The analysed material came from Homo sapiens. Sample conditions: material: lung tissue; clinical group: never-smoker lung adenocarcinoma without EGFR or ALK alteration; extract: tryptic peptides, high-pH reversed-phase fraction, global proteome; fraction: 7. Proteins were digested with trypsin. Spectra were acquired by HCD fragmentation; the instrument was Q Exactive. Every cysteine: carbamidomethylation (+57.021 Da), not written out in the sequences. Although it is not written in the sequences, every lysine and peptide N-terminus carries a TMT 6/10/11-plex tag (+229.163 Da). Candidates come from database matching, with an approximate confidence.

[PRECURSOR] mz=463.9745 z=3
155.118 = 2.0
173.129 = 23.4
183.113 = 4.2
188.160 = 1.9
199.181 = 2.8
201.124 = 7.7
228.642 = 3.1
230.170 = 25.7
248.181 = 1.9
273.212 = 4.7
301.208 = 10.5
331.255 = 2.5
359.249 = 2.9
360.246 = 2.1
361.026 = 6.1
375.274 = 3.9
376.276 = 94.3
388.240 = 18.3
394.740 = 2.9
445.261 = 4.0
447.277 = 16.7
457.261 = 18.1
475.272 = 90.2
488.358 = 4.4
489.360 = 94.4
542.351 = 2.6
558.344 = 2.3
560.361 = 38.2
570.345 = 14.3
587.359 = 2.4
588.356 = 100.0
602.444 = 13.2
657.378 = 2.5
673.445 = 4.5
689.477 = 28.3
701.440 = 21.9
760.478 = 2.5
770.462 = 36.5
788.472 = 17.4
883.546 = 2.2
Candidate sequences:
1. ASSLISLLK (99%)
Modifications: only the fixed ones | Chemical formula: C58[13C]8H118N12[15N]2O17 | Backbone bonds with an ion: 8 of 8 | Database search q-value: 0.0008 | Protein: Eukaryotic translation initiation factor 4 gamma 2 (EIF4G2, P78344) | Position in protein: 600-608 | Taxon: Homo sapiens | Measured neutral mass: 1388.902 Da | Order not fixed by the main ion series: none
Peak identities: 173.129 internal SL-28; 183.113 internal SL-18; 201.124 internal SL; 230.170 whole tag; 273.212 a(1); 301.208 b(1); 359.249 y(1)-17; 360.246 a(2); 376.276 y(1); 388.240 b(2); 447.277 a(3); 457.261 b(3)-18; 475.272 b(3); 489.360 y(2); 560.361 a(4); 570.345 b(4)-18; 588.356 b(4); 602.444 y(3); 673.445 a(5); 689.477 y(4); 701.440 b(5); 760.478 a(6); 770.462 b(6)-18; 788.472 b(6); 883.546 b(7)-18